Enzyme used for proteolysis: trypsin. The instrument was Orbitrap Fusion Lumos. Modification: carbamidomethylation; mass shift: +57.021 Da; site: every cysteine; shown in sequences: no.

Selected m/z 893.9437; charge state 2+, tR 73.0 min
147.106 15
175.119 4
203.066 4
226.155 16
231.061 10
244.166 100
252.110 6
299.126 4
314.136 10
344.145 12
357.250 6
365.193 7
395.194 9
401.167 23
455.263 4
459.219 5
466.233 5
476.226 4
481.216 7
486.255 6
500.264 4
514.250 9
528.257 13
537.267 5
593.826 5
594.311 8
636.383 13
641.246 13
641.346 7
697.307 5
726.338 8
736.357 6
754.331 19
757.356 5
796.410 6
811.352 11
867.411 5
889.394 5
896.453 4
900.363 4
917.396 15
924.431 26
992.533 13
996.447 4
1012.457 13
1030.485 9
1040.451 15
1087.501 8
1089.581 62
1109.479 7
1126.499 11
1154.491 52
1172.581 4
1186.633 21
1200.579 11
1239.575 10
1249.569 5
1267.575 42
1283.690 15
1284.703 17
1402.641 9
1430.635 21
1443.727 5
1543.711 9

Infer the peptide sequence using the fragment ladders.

Neutral mass 1785.873 Da (precursor m/z 893.9437, 2+).

The b ladder begins at 1.007 (a proton) and is read from the N-terminus:
b2 231.061: +230.054 = a gap consistent with D + D
b3 344.145: +113.084 = L/I
b4 401.167: +57.022 = G
b5 514.250: +113.083 = L/I
b 1040.451: +526.201 = residues not identified by this step
b 1154.491: +114.040 = N
b 1267.575: +113.084 = L/I
b 1430.635: +163.060 = Y
b 1543.711: +113.076 = L/I
Gap from the last b ion to MH+ - H2O: 225.16 = a gap that fits K + P (order open)

Partial sequence: (230.054 Da)LGL(526.201 Da)NLYL(225.16 Da). Read L as L or I.

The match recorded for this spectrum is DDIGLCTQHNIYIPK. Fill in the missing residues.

The gap of 230.054 is DD, calculated 230.054.
The gap of 526.201 is C[Carbamidomethyl]TQH, calculated 526.196.
The gap of 225.16 is PK, calculated 225.148.
The peptide's calculated mass is 1785.872 Da.

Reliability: 0.99
Peak labels:
ion	m/z
y2	244.166
y3	357.250
b2	231.061
b3	344.145
b4	401.167
b5	514.250
b9	1040.451
b10	1154.491
b11	1267.575
b12	1430.635
b13	1543.711
y2-H2O	226.155
b11-H2O	1249.569
a2	203.066
a5	486.255
a9	1012.457
a10	1126.499
a11	1239.575
a12	1402.641
internal HNI	365.193
internal TQHN	481.216
internal HNIY	528.257